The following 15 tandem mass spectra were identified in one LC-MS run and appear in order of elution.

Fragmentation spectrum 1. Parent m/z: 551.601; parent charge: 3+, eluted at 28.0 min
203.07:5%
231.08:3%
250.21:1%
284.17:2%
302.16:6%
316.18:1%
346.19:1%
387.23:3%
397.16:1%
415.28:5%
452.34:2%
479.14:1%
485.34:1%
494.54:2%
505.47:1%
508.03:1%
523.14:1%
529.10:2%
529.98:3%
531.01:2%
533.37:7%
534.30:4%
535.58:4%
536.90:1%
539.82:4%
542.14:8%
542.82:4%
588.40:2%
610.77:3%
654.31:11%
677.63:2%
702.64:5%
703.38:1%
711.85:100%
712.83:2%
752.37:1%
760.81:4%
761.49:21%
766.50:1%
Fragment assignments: 203.07 [a2]; 231.08 [b2]; 415.28 [b4-H2O]; 610.77 [y10(2+)]; 654.31 [y11(2+)]; 711.85 [y12(2+)]; 761.49 [y13(2+)]
Putative peptide: MVDSNPTQTAEQR(+10.01)R(+10.01) [0.90]

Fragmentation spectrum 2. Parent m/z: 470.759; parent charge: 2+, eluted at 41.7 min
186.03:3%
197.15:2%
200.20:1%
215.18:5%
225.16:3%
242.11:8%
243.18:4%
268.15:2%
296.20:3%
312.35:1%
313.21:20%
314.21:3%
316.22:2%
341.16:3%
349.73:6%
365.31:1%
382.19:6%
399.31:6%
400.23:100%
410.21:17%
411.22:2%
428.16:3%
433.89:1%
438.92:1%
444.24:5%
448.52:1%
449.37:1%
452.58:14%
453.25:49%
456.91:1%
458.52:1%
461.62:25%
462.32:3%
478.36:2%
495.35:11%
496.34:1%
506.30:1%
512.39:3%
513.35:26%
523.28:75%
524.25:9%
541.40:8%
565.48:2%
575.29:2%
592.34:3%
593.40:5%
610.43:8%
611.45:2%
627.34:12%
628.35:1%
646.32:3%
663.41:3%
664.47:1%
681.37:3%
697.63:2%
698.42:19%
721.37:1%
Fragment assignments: 215.18 [a2]; 242.11 [y2]; 243.18 [b2]; 313.21 [y3]; 349.73 [y7(2+)]; 382.19 [y4-H2O]; 400.23 [y4]; 410.21 [b4-H2O]; 428.16 [b4]; 461.62 [prec-H2O(2+)]; 495.35 [y5-H2O]; 513.35 [y5]; 523.28 [b5-H2O]; 524.25 [b5-H2O iso1]; 541.40 [b5]; 627.34 [y6]; 698.42 [y7]
Putative peptide: ELANISAGR(+10.01) [0.99]

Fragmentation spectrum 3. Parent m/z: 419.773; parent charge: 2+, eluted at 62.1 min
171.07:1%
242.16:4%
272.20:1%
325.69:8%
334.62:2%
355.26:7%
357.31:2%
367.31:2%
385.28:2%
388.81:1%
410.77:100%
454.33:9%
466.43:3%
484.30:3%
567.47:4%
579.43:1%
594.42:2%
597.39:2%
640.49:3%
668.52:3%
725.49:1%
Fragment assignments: 242.16 [y2]; 272.20 [b3]; 355.26 [y3]; 367.31 [b4-H2O]; 385.28 [b4]; 410.77 [prec-H2O(2+)]; 454.33 [y4]; 466.43 [b5-H2O]; 484.30 [b5]; 567.47 [y5]; 579.43 [b6-H2O]; 597.39 [b6]; 668.52 [y6]; 725.49 [y7]
Putative peptide: LGTLVLGR(+10.01) [0.99]

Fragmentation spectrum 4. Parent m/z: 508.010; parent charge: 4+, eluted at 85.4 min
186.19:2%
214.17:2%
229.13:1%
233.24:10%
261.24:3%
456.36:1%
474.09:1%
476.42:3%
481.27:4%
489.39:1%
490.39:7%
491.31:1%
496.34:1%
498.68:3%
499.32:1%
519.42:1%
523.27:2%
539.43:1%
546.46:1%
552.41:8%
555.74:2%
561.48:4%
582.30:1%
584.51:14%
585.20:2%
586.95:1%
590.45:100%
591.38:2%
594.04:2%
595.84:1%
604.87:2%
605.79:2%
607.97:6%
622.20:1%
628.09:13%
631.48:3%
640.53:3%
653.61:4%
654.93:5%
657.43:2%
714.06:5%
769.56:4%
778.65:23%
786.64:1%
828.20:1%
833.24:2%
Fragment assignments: 233.24 [a2]; 261.24 [b2]; 490.39 [y4]; 491.31 [y4 iso1]; 561.48 [y5]; 584.51 [y15-H2O(3+)]; 590.45 [y15(3+)]; 607.97 [y10(2+)]; 628.09 [y16(3+)]; 653.61 [b11(2+)]; 657.43 [y11(2+)]; 714.06 [y12(2+)]; 769.56 [y13-H2O(2+)]; 778.65 [y13(2+)]
Putative peptide: FINVEIVHTHDYASFAR(+10.01) [0.99]

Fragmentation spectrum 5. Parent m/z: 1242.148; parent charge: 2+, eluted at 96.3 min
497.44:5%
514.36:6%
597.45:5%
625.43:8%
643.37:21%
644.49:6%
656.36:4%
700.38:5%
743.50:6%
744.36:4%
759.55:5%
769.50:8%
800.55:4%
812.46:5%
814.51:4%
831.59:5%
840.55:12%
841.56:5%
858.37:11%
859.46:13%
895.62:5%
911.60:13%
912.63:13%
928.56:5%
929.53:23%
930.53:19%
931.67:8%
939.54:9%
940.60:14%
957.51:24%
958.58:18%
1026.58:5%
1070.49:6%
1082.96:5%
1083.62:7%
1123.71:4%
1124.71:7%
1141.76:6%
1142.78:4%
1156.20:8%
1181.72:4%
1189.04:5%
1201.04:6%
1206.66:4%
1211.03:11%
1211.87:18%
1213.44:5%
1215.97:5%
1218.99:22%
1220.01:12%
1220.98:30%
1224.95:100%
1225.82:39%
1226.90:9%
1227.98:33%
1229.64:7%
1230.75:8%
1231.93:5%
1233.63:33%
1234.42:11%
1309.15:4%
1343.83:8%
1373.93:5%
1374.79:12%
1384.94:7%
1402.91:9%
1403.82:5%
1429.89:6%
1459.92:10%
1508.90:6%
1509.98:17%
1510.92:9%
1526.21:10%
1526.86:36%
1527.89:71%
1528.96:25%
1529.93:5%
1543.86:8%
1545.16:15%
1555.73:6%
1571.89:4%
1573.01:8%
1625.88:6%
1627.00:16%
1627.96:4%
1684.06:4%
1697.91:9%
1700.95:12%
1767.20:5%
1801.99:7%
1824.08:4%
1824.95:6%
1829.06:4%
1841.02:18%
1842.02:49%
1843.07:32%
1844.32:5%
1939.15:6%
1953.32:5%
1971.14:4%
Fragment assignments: 497.44 [b4-NH3]; 514.36 [b4]; 625.43 [b5-H2O]; 643.37 [b5]; 644.49 [b5 iso1]; 656.36 [y7]; 700.38 [b6]; 759.55 [a7]; 769.50 [b7-H2O]; 840.55 [b8-H2O]; 858.37 [b8]; 929.53 [a9]; 939.54 [b9-H2O]; 940.60 [b9-NH3]; 957.51 [b9]; 958.58 [b9 iso1]; 1026.58 [a10]; 1123.71 [b11-H2O]; 1124.71 [b11-NH3]; 1141.76 [b11]; 1142.78 [b11 iso1]; 1229.64 [y12]; 1233.63 [prec-H2O(2+)]; 1429.89 [y14]; 1508.90 [y15-H2O]; 1526.86 [y15]; 1543.86 [a15]; 1571.89 [b15]; 1625.88 [y16]; 1841.02 [y19]; 1939.15 [b19-NH3]
Putative peptide: R(+10.01)TFVEGSAVPSLFGIQQGASGQAR(+10.01) [0.90]

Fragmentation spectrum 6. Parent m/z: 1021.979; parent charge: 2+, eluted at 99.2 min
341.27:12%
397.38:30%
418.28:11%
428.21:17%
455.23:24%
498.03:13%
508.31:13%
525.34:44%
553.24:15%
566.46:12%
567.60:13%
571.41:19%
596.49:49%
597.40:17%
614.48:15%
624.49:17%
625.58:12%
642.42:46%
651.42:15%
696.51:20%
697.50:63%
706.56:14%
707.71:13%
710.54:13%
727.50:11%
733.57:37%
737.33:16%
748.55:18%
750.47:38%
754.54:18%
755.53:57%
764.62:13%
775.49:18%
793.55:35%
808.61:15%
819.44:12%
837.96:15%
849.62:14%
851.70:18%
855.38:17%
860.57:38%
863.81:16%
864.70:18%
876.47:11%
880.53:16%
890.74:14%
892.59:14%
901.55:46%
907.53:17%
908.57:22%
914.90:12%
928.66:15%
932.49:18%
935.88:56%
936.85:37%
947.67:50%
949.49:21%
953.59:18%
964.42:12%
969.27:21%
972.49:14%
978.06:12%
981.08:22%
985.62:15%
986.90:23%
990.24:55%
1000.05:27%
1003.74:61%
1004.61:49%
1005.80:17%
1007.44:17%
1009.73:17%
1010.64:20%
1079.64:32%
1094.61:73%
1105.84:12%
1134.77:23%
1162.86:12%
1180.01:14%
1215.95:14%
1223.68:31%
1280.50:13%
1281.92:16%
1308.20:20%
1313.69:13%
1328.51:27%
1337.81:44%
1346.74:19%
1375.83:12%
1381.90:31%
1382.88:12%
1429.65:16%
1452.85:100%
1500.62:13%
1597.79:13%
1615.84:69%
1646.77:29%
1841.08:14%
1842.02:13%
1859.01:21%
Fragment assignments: 397.38 [y3]; 428.21 [b4]; 525.34 [y4]; 596.49 [y5]; 597.40 [y5 iso1]; 697.50 [y6]; 808.61 [y13(2+)]; 860.57 [y7]; 901.55 [y14(2+)]; 932.49 [b8-NH3]; 947.67 [y8]; 949.49 [b8]; 972.49 [y16(2+)]; 1094.61 [y9]; 1223.68 [y10]; 1328.51 [b11-H2O]; 1337.81 [y11]; 1346.74 [b11]; 1429.65 [b12-H2O]; 1452.85 [y12]; 1500.62 [b13-H2O]; 1597.79 [y13-H2O]; 1615.84 [y13]; 1646.77 [b14]; 1859.01 [b16]
Putative peptide: VAAWYDNEM(+15.99)SYTAQLVR(+10.01) [0.99]

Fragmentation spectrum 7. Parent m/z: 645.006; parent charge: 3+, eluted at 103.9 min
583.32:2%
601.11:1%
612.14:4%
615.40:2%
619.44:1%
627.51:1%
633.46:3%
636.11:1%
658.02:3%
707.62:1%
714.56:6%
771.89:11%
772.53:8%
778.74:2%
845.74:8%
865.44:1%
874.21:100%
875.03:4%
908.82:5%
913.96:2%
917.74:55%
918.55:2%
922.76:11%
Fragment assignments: 612.14 [y16(3+)]; 658.02 [y11(2+)]; 714.56 [y12(2+)]; 771.89 [y13(2+)]; 845.74 [y14(2+)]; 874.21 [y15(2+)]; 917.74 [y16(2+)]
Putative peptide: VSGFDLNENYFVSGLK(+8.01)K(+8.01) [0.90]

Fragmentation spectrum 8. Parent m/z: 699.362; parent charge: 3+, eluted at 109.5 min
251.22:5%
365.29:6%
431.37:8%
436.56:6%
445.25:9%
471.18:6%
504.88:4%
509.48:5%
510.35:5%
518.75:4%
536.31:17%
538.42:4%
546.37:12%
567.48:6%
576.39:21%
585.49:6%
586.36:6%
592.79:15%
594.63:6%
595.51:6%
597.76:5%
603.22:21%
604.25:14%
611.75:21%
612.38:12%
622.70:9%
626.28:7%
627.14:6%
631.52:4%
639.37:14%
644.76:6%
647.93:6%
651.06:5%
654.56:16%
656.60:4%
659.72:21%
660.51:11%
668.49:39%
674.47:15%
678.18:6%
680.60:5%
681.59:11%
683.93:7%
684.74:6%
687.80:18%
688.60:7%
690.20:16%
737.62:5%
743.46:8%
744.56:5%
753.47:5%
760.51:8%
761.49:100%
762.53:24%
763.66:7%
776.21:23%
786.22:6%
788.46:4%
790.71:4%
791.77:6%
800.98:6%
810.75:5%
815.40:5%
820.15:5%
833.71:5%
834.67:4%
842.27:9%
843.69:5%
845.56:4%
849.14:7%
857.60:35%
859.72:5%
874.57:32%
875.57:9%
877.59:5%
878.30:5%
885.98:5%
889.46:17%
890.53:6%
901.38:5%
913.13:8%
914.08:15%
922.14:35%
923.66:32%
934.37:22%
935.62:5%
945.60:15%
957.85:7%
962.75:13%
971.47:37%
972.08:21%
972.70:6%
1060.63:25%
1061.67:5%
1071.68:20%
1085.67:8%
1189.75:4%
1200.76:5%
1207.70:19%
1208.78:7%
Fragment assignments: 251.22 [b2]; 365.29 [y3-H2O]; 445.25 [b8(2+)]; 546.37 [y4]; 576.39 [b10(2+)]; 611.75 [b11(2+)]; 668.49 [b12(2+)]; 674.47 [y5]; 743.46 [y6-H2O]; 744.56 [y6-H2O iso1]; 761.49 [y6]; 762.53 [y6 iso1]; 776.21 [b14(2+)]; 857.60 [b15(2+)]; 874.57 [y7]; 875.57 [y7 iso1]; 889.46 [b8]; 890.53 [b8 iso1]; 922.14 [b16(2+)]; 923.66 [y16(2+)]; 945.60 [y8]; 962.75 [b17-H2O(2+)]; 971.47 [b17(2+)]; 1060.63 [y9]; 1061.67 [y9 iso1]; 1207.70 [y10]; 1208.78 [y10 iso1]
Putative peptide: NK(+8.01)PEGQNIFDALSQYEVK(+8.01) [0.99]

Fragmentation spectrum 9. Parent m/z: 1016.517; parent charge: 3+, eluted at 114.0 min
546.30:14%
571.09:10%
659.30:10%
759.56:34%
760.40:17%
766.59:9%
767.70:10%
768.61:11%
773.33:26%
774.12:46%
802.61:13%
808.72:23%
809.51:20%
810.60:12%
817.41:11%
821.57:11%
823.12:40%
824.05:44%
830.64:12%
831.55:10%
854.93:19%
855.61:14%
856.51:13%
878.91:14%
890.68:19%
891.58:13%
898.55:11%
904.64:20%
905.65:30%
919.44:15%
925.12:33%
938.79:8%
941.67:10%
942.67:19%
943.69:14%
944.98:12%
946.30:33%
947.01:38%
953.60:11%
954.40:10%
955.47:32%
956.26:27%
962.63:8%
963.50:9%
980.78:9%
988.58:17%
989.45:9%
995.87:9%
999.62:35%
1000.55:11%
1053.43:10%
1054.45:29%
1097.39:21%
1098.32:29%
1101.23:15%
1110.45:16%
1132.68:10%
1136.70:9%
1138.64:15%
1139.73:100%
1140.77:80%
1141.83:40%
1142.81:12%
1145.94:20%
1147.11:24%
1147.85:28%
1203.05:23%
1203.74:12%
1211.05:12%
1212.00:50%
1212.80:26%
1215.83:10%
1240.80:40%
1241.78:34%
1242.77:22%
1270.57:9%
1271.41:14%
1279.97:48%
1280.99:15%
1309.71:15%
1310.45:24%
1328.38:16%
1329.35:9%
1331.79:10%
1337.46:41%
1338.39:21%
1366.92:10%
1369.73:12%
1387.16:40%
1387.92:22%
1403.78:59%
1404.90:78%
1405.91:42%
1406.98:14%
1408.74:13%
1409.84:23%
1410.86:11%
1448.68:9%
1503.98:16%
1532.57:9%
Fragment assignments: 546.30 [y4]; 759.56 [y6]; 760.40 [y6 iso1]; 823.12 [b14(2+)]; 830.64 [y7]; 855.61 [b7]; 904.64 [b15(2+)]; 942.67 [b8]; 1097.39 [y19(2+)]; 1139.73 [y10]; 1140.77 [y10 iso1]; 1240.80 [y11]; 1241.78 [y11 iso1]; 1403.78 [y12]; 1408.74 [b12]
Putative peptide: YIVDK(+8.01)EVSMGYDHVYTPVLANVDLYK(+8.01) [0.90]

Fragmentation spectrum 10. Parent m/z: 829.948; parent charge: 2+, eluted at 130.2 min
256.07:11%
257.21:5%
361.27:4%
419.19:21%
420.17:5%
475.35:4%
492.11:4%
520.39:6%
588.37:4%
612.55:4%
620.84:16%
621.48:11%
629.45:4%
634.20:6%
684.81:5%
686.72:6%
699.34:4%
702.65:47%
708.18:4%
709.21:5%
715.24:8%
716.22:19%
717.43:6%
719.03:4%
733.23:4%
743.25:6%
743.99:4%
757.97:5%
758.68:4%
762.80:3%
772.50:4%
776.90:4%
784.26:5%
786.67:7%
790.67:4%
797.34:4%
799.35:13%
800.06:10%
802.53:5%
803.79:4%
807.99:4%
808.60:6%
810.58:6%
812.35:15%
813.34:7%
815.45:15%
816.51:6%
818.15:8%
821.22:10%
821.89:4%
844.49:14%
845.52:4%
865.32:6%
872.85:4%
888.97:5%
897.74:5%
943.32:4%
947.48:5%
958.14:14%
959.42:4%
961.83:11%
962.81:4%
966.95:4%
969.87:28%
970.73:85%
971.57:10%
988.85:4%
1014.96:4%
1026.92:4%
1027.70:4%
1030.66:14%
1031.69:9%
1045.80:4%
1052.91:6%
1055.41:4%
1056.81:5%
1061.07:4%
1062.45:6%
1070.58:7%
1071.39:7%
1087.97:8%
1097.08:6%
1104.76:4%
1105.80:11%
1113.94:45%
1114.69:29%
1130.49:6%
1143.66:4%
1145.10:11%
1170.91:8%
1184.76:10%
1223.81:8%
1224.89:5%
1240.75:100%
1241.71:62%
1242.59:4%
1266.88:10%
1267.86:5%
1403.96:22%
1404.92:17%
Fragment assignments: 256.07 [b2]; 361.27 [y3]; 419.19 [b3]; 420.17 [b3 iso1]; 475.35 [y4]; 588.37 [y5]; 620.84 [y10(2+)]; 629.45 [b5]; 702.65 [y11(2+)]; 716.22 [y6]; 797.34 [b6-H2O]; 815.45 [b6]; 816.51 [b6 iso1]; 821.22 [prec-H2O(2+)]; 844.49 [y7]; 845.52 [y7 iso1]; 1030.66 [y8]; 1031.69 [y8 iso1]; 1143.66 [y9]; 1184.76 [b9]; 1223.81 [y10-NH3]; 1224.89 [y10-NH3 iso1]; 1240.75 [y10]; 1241.71 [y10 iso1]; 1403.96 [y11]; 1404.92 [y11 iso1]
Putative peptide: (+26.02)-TQYPLWQQLNTLK [0.85]

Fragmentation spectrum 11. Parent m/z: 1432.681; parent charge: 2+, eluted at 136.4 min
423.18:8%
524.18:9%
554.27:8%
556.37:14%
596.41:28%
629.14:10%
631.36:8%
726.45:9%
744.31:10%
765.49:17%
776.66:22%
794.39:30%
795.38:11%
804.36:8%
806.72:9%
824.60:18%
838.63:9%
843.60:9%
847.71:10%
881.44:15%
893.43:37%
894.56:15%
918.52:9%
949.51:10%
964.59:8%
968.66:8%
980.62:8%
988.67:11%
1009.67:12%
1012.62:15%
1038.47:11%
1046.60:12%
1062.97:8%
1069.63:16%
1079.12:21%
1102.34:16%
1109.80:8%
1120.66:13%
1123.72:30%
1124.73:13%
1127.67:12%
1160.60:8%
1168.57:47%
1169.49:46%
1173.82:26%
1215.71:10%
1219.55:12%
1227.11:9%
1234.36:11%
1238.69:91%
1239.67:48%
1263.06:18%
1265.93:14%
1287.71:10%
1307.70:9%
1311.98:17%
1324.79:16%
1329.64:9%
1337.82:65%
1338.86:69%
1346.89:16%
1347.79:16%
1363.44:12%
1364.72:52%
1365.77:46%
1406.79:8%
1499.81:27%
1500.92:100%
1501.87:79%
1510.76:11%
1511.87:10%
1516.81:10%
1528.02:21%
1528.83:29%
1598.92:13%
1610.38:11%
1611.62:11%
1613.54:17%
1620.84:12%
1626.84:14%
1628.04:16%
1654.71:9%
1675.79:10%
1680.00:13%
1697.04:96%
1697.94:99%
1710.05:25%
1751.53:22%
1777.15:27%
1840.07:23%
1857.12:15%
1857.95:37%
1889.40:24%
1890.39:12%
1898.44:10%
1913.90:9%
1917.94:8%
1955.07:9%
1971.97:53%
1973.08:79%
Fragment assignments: 596.41 [y6]; 794.39 [b6]; 795.38 [b6 iso1]; 893.43 [b7]; 894.56 [y9]; 980.62 [a8]; 1009.67 [y10]; 1109.80 [y20(2+)]; 1123.72 [y11]; 1124.73 [y11 iso1]; 1168.57 [b9]; 1173.82 [y21(2+)]; 1238.69 [y12]; 1239.67 [y12 iso1]; 1311.98 [y23(2+)]; 1337.82 [y13]; 1364.72 [b11]; 1365.77 [b11 iso1]; 1500.92 [y14]; 1501.87 [y14 iso1]; 1510.76 [b12-NH3]; 1511.87 [b12-NH3 iso1]; 1626.84 [b13]; 1628.04 [b13 iso1]; 1697.04 [y16]; 1697.94 [y16 iso1]; 1971.97 [y18]; 1973.08 [y18 iso1]
Putative peptide: EIFEQFVDC(+57.02)PVYVDNDANIAALGEK(+8.01) [0.99]

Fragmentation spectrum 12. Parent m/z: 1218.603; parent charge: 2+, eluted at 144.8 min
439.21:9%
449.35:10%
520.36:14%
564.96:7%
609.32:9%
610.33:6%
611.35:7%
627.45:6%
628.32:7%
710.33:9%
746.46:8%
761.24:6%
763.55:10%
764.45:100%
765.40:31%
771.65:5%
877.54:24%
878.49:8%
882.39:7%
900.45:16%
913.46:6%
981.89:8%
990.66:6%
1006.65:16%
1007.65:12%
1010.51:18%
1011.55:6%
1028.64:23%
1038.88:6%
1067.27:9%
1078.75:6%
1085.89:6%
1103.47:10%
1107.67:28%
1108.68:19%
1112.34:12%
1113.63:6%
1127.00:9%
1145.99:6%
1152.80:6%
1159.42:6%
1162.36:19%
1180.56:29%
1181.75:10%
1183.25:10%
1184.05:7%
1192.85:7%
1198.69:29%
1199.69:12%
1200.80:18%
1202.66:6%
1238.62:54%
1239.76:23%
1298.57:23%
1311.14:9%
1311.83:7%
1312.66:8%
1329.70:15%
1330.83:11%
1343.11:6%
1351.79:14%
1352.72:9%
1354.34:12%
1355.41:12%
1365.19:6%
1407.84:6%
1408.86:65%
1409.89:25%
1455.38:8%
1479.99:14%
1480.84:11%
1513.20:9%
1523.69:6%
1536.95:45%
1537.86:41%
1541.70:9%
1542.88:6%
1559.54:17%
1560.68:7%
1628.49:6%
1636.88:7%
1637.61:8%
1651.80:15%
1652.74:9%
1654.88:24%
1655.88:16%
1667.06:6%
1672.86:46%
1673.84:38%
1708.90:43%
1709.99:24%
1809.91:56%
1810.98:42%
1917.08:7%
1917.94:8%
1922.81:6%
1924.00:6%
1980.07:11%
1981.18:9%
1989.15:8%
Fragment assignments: 439.21 [b6-H2O]; 449.35 [y3]; 520.36 [y4]; 609.32 [b8-H2O]; 627.45 [b8]; 710.33 [b9-H2O]; 746.46 [y6-H2O]; 764.45 [y6]; 765.40 [y6 iso1]; 877.54 [y7]; 878.49 [y7 iso1]; 882.39 [b11-H2O]; 900.45 [b11]; 990.66 [y19(2+)]; 1006.65 [y8]; 1007.65 [y8 iso1]; 1010.51 [b13-H2O]; 1028.64 [b13]; 1107.67 [y9]; 1108.68 [y9 iso1]; 1112.34 [y22(2+)]; 1180.56 [b15-H2O]; 1181.75 [b15-H2O iso1]; 1198.69 [b15]; 1199.69 [b15 iso1]; 1238.62 [y10]; 1239.76 [y10 iso1]; 1312.66 [b16-NH3]; 1329.70 [b16]; 1330.83 [b16 iso1]; 1351.79 [y11]; 1352.72 [y11 iso1]; 1408.86 [y12]; 1409.89 [y12 iso1]; 1479.99 [y13]; 1480.84 [y13 iso1]; 1536.95 [y14]; 1537.86 [y14 iso1]; 1541.70 [b18-H2O]; 1542.88 [b18-H2O iso1]; 1651.80 [y15]; 1652.74 [y15 iso1]; 1654.88 [b19-H2O]; 1655.88 [b19-H2O iso1]; 1672.86 [b19]; 1673.84 [b19 iso1]; 1708.90 [y16]; 1709.99 [y16 iso1]; 1809.91 [y17]; 1810.98 [y17 iso1]; 1917.08 [b21]; 1917.94 [b21 iso1]; 1980.07 [y19]; 1981.18 [y19 iso1]
Putative peptide: GGVGADGITGDGAGIMTEIPFAFFK(+8.01) [0.99]

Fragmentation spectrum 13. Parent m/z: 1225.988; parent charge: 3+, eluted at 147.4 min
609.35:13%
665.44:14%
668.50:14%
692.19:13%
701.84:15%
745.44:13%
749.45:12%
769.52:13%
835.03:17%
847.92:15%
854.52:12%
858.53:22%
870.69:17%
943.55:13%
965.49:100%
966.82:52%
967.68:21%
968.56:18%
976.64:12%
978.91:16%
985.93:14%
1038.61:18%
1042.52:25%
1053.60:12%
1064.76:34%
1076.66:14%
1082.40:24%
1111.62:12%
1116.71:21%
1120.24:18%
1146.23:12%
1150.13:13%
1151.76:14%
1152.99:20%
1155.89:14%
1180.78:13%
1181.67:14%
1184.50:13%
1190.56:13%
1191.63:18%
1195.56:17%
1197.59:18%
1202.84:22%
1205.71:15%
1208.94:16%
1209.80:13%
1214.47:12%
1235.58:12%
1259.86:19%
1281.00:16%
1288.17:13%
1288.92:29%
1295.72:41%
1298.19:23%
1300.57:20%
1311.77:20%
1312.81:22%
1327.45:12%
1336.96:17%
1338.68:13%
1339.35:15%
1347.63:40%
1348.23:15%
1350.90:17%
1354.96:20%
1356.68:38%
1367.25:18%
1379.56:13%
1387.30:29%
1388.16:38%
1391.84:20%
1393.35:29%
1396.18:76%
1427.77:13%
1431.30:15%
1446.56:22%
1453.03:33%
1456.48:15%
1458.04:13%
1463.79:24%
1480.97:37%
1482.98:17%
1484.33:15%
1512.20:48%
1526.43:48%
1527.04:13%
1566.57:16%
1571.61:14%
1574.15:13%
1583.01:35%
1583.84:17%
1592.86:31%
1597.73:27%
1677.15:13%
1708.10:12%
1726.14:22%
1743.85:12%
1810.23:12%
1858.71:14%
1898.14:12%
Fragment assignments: 769.52 [y8]; 943.55 [b9]; 965.49 [y10]; 985.93 [b18(2+)]; 1064.76 [y11]; 1116.71 [y21(2+)]; 1151.76 [y12]; 1155.89 [b21(2+)]; 1356.68 [b25(2+)]; 1367.25 [y26(2+)]; 1396.18 [y27(2+)]; 1480.97 [y15]
Putative peptide: QVDGIIFLGGTITEEMK(+8.01)ELINQSSVPVVVSGTNGK(+8.01) [0.90]

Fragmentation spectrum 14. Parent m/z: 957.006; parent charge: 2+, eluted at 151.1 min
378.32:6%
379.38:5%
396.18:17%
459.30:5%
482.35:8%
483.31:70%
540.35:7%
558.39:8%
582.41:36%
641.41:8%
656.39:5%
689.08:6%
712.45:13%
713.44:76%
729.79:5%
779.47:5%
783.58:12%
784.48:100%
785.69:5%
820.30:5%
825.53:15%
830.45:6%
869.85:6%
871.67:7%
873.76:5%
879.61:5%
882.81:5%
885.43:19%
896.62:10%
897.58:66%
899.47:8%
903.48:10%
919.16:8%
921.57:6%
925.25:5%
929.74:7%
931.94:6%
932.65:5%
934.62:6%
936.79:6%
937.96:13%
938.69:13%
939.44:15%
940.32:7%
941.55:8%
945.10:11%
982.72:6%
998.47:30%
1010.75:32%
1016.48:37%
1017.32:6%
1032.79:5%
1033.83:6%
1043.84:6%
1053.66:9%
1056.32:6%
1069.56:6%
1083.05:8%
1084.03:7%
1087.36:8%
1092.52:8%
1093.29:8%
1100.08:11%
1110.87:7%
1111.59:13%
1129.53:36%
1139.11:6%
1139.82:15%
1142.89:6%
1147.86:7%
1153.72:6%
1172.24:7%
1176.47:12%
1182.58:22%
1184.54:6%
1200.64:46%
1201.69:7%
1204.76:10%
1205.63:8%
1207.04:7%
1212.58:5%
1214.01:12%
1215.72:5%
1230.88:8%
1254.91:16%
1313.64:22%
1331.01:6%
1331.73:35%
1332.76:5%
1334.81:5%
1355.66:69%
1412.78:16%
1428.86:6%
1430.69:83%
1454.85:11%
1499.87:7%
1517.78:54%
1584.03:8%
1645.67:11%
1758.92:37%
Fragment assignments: 378.32 [y3-H2O]; 396.18 [y3]; 459.30 [b4]; 483.31 [y4]; 540.35 [b5-H2O]; 558.39 [b5]; 582.41 [y5]; 641.41 [b6-H2O]; 713.44 [y6]; 783.58 [y14-H2O(2+)]; 784.48 [y7]; 879.61 [y8-H2O]; 885.43 [b8-H2O]; 897.58 [y8]; 903.48 [b8]; 998.47 [b9-H2O]; 1010.75 [y9]; 1016.48 [b9]; 1017.32 [b9 iso1]; 1111.59 [b10-H2O]; 1129.53 [b10]; 1139.82 [y10]; 1182.58 [b11-H2O]; 1200.64 [b11]; 1201.69 [b11 iso1]; 1254.91 [y11]; 1313.64 [b12-H2O]; 1331.73 [b12]; 1332.76 [b12 iso1]; 1355.66 [y12]; 1412.78 [b13-H2O]; 1430.69 [b13]; 1454.85 [y13]; 1499.87 [b14-H2O]; 1517.78 [b14]; 1584.03 [y14]; 1758.92 [b16]
Putative peptide: SIEEVTDEILAMVSQIK(+8.01) [0.99]

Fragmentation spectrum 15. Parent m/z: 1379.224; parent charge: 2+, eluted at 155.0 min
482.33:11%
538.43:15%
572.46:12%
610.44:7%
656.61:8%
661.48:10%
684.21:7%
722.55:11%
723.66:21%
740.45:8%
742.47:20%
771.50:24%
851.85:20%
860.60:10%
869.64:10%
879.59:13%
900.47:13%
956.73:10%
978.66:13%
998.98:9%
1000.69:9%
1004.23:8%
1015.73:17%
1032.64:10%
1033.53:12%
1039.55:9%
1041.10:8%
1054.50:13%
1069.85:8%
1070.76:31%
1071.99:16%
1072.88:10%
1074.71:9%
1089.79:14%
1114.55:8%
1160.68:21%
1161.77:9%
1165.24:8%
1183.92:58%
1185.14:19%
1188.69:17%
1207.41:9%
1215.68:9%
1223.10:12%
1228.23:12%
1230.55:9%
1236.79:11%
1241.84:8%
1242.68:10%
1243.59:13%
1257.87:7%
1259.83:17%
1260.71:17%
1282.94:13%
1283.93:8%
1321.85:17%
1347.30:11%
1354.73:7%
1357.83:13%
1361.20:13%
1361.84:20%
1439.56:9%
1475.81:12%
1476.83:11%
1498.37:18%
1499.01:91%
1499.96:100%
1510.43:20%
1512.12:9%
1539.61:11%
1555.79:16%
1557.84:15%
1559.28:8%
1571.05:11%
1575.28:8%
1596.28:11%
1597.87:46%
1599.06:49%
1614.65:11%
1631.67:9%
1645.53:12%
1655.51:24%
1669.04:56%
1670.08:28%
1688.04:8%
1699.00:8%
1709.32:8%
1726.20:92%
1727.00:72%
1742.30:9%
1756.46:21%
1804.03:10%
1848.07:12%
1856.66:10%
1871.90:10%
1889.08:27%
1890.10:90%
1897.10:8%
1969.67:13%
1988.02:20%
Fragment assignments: 538.43 [b5-H2O or y5-NH3]; 610.44 [b6-NH3]; 656.61 [y6]; 722.55 [b7-H2O]; 740.45 [b7]; 771.50 [y7]; 869.64 [b8]; 1015.73 [b9-NH3]; 1032.64 [b9]; 1070.76 [y10]; 1089.79 [b10]; 1160.68 [b11]; 1161.77 [b11 iso1]; 1183.92 [y11]; 1241.84 [b12-H2O]; 1242.68 [b12-NH3]; 1257.87 [y24(2+)]; 1259.83 [b12]; 1282.94 [y12]; 1283.93 [y12 iso1]; 1357.83 [b13-NH3]; 1475.81 [b14]; 1476.83 [b14 iso1]; 1499.01 [y14]; 1499.96 [y14 iso1]; 1557.84 [b15-NH3]; 1597.87 [y15]; 1599.06 [y15 iso1]; 1669.04 [y16]; 1670.08 [y16 iso1]; 1688.04 [b16]; 1726.20 [y17]; 1727.00 [y17 iso1]; 1889.08 [y18]
Putative peptide: ENIQAALEYGAVDTVIDAIDTIVTSK(+8.01) [0.90]

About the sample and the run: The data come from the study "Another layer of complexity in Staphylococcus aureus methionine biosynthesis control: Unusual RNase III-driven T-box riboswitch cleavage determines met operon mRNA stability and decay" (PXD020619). Organism(s): Staphylococcus aureus subsp. aureus str. Newman. Glass-bead lysis, TCEP reduction, iodoacetamide alkylation, tryptic in-solution digest, C18 ZipTip desalting; nanoLC (20 cm C18, 180 min acetonitrile gradient) on Orbitrap Elite/Velos Pro, full scan at 60,000 resolution, top-20 CID MS/MS in ion trap. Digestion: trypsin. How were the ions fragmented? By CID. Fragment tolerance: 0.5 m/z.